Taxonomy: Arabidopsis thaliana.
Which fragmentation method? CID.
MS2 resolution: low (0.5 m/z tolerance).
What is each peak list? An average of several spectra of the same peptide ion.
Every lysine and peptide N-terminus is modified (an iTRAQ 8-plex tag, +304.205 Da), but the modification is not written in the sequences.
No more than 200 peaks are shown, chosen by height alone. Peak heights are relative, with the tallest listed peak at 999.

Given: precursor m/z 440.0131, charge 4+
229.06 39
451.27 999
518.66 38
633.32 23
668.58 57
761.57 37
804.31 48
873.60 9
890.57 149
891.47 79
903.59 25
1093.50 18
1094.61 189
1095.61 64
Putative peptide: VLDEEFGIVK
Probability: 0.90
Elemental formula: C67[13C]14H133N17[15N]2O23
Monoisotopic mass: 1756.0232 Da
Taxon: Arabidopsis thaliana
Fragment assignments: y1+ at 451.27, b4+ at 761.57, b5+ at 890.57, b7+ at 1094.61, y9-H2O++ at 668.58, b5+ 13C at 891.47, b7+ 13C at 1095.61